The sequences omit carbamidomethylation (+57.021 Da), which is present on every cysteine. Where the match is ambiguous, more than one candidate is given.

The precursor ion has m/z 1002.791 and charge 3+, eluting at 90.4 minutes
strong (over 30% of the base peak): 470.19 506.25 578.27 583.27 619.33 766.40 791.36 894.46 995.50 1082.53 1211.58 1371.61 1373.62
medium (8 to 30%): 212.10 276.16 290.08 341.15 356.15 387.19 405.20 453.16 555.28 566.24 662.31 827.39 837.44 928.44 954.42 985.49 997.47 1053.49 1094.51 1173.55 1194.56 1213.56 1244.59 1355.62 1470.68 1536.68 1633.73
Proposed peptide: NPEEIPFTSTGAEYVCESTGAFLTEEK
Confidence: confident
Elemental formula: C131H196N30O49S; Intensity explained: 87%; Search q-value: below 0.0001; Protein's organism: Ectocarpus siliculosus; Observed mass: 3005.351 Da; Order not fixed by the main ion series: N1-P2, P6-F7, S9-G11, E26-K27
Matched peaks: {"212.10": "b2", "276.16": "y2", "290.08": "internal CE", "341.15": "b3", "356.15": "internal PEE", "387.19": "y3-H2O", "405.20": "y3", "453.16": "b4-NH3", "470.19": "b4", "506.25": "y4", "555.28": "a5", "566.24": "b5-NH3", "583.27": "b5", "619.33": "y5", "662.31": "b6-H2O", "766.40": "y6", "827.39": "b7", "837.44": "y7", "894.46": "y8", "928.44": "b8", "995.50": "y9", "997.47": "b9-H2O", "1082.53": "y10", "1173.55": "b11", "1194.56": "y11-NH3", "1211.58": "y11", "1244.59": "b12", "1355.62": "b13-H2O", "1371.61": "y12", "1373.62": "b13", "1470.68": "y13", "1536.68": "b14", "1633.73": "y14"}

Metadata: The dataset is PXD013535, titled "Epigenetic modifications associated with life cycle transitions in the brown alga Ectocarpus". Derived from Ectocarpus siliculosus. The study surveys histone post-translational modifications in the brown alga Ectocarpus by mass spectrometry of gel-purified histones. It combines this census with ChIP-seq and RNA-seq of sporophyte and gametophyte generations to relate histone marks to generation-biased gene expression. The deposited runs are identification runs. Sample details: strain: Ec32; material: histones from isolated nuclei; extract: acid-extracted histones, SDS-PAGE gel band, protease digest. Enzyme used for proteolysis: trypsin. Peptides were fragmented with HCD and the spectra were recorded on Q Exactive HF-X.